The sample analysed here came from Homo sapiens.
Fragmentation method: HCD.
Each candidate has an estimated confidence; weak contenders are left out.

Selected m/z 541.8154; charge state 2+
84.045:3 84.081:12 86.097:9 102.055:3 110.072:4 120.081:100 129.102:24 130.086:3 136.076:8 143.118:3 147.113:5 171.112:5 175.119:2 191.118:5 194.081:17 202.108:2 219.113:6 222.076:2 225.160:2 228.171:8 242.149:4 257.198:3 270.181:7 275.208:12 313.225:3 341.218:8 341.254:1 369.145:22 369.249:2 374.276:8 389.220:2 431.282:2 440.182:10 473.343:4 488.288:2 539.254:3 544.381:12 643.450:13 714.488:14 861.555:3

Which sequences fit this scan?
(ac)-YYAVAVVKK (confident)

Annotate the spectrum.
K-NH3 immonium (84.081), y1-H2O (129.102), y1-NH3 (130.086), Y immonium (136.076), y1 (147.113), internal AVA (242.149), y2-H2O (257.198), internal VAV (270.181), y2 (275.208), internal AVAV (341.218), b2 (369.145), internal VAVV (369.249), y3 (374.276), b3 (440.182), y4 (473.343), b4 (539.254), y5 (544.381), y6 (643.450), y7 (714.488)

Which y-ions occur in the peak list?
y1, y2, y3, y4, y5, y6 and y7.

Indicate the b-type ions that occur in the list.
b2, b3 and b4.

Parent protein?
Lactotransferrin (LTF, P02788), residues 111 to 119 (shared; other genes: 1).